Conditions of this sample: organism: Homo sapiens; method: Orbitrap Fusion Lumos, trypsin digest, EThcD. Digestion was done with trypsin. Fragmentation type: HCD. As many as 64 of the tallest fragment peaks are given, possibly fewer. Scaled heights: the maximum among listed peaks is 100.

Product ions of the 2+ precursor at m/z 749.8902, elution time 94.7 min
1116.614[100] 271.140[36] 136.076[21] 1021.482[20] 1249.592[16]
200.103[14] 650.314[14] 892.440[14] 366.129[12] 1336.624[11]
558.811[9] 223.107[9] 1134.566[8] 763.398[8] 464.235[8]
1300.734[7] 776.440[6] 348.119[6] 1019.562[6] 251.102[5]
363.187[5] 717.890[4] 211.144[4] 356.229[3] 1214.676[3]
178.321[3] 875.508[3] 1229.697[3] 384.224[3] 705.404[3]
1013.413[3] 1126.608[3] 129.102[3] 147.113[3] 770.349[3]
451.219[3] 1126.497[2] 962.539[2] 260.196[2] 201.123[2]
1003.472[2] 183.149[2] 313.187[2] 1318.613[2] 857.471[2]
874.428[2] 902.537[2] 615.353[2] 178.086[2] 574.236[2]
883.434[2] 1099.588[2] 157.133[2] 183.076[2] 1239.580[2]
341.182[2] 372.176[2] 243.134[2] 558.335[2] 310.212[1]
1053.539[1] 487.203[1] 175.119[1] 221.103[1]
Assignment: HM[Oxidation]GWVEAADLIIK
Confidence: 0.90
Could also be: none close
PTMs: oxidation on M2
Formula: C68H107N17O19S
Calculated mass: 1497.7650 Da
Bond coverage: 5 of 12
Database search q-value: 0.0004
Residues whose order the peaks leave open: H1-M2, G3-D9
Identified fragments: 129.102: y1-H2O, 147.113: y1, 221.103: b2-CH4SO, 260.196: y2, 717.890: parent-CH4SO 2+, 1013.413: b9, 1126.497: b10, 1214.676: y11, 1239.580: b11
Further peaks fit a co-eluting peptide: AQALPGSVAFLQAAR, 2+, precursor 750.42. Ions: 175.119: y1, 200.103: b2, 271.140: b3, 384.224: b4, 558.335: y5, 705.404: y6, 776.440: y7, 875.508: y8, 962.539: y9, 1019.562: y10, 1116.614: y11, 1229.697: y12, 1300.734: y13